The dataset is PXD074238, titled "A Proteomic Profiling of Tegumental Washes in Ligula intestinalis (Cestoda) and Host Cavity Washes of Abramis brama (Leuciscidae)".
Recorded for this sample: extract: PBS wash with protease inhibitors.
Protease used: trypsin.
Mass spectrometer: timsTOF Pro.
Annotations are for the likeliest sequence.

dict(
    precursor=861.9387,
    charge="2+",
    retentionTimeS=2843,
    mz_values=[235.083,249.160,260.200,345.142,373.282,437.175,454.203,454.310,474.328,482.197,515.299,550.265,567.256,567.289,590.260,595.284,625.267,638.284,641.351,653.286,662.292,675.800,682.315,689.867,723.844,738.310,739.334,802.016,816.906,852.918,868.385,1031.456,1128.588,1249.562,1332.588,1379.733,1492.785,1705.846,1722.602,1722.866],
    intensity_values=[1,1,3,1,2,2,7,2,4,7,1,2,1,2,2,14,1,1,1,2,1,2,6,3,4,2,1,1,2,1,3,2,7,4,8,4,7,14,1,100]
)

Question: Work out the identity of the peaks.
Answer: y(2) = 260.200 | b(3) = 345.142 | y(3) = 373.282 | a(4) = 454.203 | y(4) = 474.328 | b(4) = 482.197 | a(5) = 567.289 | b(5) = 595.284 | b(11)^2+ = 625.267 | b(12)^2+ = 675.800 | b(6) = 682.315 | y(12)^2+ = 689.867 | b(13)-NH3^2+ = 723.844 | b(7) = 739.334 | precursor-H2O^2+ = 852.918 | b(8) = 868.385 | b(9) = 1031.456 | y(10) = 1128.588 | b(11) = 1249.562 | b(12)-H2O = 1332.588 | y(13) = 1492.785 | precursor = 1722.866

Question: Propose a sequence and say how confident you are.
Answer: TENHISGEYFATIIK 0.99